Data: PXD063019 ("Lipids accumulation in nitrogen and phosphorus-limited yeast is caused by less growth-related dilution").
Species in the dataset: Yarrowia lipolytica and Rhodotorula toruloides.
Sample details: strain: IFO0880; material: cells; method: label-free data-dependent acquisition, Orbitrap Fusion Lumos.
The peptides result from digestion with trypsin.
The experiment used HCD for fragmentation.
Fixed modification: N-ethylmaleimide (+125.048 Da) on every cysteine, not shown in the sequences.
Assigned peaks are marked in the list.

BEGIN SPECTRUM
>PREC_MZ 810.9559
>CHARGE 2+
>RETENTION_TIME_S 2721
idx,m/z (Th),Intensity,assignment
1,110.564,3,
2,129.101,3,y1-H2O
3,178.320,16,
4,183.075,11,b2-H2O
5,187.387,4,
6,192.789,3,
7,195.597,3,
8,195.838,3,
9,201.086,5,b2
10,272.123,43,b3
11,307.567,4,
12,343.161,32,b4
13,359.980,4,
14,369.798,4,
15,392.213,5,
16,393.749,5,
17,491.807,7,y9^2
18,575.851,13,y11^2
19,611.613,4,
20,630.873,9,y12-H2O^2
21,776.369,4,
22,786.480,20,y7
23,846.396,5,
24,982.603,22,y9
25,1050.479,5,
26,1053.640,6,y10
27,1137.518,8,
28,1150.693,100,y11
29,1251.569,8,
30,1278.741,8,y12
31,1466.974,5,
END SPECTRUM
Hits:
#1 [Acetyl]-SAAAQPAPVPITTARK (fairly high, 90%)
PTMs: acetylation on the N-terminus; Explained intensity: 75%; Bonds covered: 7 of 15; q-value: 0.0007; Observed mass: 1619.897 Da; Stretches of unproven order: S1-A2, P8-V9, P10-K16